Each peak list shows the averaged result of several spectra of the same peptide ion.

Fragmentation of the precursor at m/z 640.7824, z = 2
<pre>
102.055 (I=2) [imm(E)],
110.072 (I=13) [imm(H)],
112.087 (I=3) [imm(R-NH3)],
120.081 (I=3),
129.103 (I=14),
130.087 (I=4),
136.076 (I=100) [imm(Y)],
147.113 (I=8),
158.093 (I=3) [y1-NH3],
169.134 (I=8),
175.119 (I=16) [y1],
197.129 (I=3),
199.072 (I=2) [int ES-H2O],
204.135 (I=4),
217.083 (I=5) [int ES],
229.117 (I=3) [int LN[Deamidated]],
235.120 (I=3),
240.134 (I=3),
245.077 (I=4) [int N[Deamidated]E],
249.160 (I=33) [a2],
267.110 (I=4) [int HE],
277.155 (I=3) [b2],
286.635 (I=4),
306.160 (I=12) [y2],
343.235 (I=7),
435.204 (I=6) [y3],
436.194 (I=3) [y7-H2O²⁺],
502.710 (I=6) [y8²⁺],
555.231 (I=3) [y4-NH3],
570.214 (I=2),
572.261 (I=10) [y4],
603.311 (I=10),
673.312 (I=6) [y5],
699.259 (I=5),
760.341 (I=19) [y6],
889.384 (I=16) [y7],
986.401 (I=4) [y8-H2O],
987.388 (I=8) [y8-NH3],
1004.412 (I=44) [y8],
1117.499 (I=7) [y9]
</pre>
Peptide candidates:
1. YLN[Deamidated]ESTHEMR	confident
Intensity explained: 81%
Protein match: Fe(3+) dicitrate transport protein FecA (fecA, P13036)
Position in protein: 443-452
Species: Escherichia coli

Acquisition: Sample species: Escherichia coli. Fragmentation: HCD.